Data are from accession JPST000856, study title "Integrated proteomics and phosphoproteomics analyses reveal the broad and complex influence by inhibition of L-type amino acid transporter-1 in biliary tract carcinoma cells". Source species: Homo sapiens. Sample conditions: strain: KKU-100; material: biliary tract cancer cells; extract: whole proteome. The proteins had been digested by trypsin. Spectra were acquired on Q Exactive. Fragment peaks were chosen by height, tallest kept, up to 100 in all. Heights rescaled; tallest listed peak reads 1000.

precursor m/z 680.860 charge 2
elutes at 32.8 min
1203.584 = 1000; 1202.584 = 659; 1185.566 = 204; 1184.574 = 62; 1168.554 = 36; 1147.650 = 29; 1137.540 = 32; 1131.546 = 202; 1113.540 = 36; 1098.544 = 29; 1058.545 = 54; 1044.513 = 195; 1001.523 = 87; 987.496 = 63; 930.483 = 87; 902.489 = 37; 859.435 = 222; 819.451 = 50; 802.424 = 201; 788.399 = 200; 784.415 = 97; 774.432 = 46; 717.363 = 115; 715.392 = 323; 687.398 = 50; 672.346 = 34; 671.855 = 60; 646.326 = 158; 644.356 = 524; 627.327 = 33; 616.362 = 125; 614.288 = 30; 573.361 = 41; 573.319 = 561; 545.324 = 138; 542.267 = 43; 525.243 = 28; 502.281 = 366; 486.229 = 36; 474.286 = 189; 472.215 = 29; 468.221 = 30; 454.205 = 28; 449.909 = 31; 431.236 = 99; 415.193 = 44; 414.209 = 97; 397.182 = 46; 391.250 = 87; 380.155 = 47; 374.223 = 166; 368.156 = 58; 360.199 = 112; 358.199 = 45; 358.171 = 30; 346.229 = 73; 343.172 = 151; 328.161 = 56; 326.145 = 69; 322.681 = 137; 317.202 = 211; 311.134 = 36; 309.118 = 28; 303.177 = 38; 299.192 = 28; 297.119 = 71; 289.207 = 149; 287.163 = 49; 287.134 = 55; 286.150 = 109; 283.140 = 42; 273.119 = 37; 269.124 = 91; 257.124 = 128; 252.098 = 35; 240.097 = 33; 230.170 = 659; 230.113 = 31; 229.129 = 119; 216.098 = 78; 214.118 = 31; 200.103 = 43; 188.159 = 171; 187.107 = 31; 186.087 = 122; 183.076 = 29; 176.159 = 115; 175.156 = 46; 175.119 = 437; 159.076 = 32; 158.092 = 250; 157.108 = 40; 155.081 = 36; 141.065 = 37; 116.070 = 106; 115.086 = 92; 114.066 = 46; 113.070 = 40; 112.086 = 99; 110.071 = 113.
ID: (tmt)-SGQAAASQAGGAR
How sure: 99%
Calculated mass: 1359.7058 Da
Explained intensity: 64%
Organism: Homo sapiens
Measured neutral mass: 1359.705 Da
Residues whose order the peaks leave open: G11-A12
Peak labels: imm(R-NH3) (112.086); int(AS-H2O) (141.065); y1-H2O (157.108); y1-NH3 (158.092); int(AS) (159.076); y1 (175.119); int(GQ) (186.087); int(QA) (200.103); int(AAA) (214.118); int(SQ) (216.098); y2-NH3 (229.129); int(AAS) (230.113); cleaved tag (230.170); int(GQA) (257.124); int(ASQ-H2O) (269.124); y3-NH3 (286.150); int(ASQ) (287.134); a1 (289.207); y3 (303.177); b1 (317.202); int(GQAA) (328.161); y4-NH3 (343.172); a2 (346.229); int(AASQ) (358.171); y4 (360.199); b2 (374.223); y5-NH3 (414.209); y5 (431.236); a3 (474.286); b3 (502.281); y6-NH3 (542.267); a4 (545.324); b4 (573.319); a5 (616.362); b5-NH3 (627.327); b5 (644.356); y7 (646.326); prec-H2O++ (671.855); prec-NH3++ (672.346); a6 (687.398); b6 (715.392); y8 (717.363); a7 (774.432); b7-H2O (784.415); y9 (788.399); b7 (802.424); y10 (859.435); a8 (902.489); b8 (930.483); y11 (987.496); b9 (1001.523); y12 (1044.513); b10 (1058.545); b11-NH3 (1098.544)